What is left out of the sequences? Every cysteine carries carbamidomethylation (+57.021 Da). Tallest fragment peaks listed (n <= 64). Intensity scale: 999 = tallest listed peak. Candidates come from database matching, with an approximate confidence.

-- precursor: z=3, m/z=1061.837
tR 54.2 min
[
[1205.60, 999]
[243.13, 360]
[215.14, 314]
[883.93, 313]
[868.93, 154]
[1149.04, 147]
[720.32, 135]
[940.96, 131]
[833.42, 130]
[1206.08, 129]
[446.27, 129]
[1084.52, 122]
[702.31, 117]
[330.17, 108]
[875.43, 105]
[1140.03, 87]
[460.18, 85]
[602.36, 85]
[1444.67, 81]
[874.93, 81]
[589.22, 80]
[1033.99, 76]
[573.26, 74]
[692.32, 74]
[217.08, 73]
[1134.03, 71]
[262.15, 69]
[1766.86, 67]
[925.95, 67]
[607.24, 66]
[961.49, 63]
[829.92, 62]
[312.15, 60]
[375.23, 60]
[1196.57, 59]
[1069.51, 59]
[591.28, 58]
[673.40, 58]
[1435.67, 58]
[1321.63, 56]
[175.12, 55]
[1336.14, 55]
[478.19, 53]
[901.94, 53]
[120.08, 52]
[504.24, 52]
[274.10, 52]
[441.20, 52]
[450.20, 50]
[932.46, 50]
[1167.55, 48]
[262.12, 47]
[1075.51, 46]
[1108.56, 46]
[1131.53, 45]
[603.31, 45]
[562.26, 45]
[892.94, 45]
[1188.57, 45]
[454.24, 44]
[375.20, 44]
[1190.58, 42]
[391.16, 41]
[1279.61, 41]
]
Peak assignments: {"120.08": "imm F", "175.12": "y1+", "215.14": "a2+", "217.08": "ES internal", "243.13": "b2+", "262.12": "GGF internal", "262.15": "y2+", "274.10": "SEG internal", "312.15": "b3-H2O+", "330.17": "b3+", "375.20": "GGFI internal", "375.23": "y3+", "391.16": "EGGF internal", "441.20": "b4-H2O+", "446.27": "y4+", "602.36": "y6+", "603.31": "y11++", "673.40": "y7+", "692.32": "a7+", "702.31": "b7-H2O+", "720.32": "b7+", "833.42": "y8+", "901.94": "y15-H2O++", "961.49": "y9+", "1108.56": "y10+", "1205.60": "y11+"}
Putative IDs:
* IESEGGFIETWNPNNK(+162.05)PFQCAGVALSR	0.70
Precursor neutral mass: 3182.489 Da

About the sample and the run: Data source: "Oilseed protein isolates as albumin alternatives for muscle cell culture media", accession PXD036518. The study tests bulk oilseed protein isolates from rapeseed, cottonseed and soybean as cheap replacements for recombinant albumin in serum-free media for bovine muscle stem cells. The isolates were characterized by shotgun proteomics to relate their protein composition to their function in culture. Experimental condition: organism: Glycine max; material: soybean protein isolate; extract: alkaline extraction, acid precipitation, soluble at pH 7.2, ultrafiltration 3 kDa. Proteolysis was carried out with trypsin. The fragmentation method was HCD, and the measurements were made on Orbitrap Exploris 480.